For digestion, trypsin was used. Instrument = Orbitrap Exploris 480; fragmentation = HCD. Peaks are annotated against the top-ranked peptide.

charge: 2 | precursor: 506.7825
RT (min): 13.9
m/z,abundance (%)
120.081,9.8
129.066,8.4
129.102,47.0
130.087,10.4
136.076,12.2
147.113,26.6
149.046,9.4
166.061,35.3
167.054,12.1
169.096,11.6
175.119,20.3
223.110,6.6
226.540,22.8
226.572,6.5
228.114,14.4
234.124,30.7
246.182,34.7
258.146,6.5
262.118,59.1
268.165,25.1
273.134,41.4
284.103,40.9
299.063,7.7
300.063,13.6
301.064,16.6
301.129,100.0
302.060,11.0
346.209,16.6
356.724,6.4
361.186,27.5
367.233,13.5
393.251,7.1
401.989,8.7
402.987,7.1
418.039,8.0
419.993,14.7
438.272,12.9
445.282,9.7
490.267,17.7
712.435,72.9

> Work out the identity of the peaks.
y1 147.113; y3 346.209; y4 445.282; y7 712.435; y7++ 356.724; b2 301.129; y1-H2O 129.102; y1-NH3 130.087; y2-NH3 258.146; a2 273.134; int(PAV) 268.165; int(PAVV) 367.233; int(PAVVA) 438.272; immonium Y 136.076

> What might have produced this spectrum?
#1 YHPAVVAQK 0.98

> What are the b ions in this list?
b2.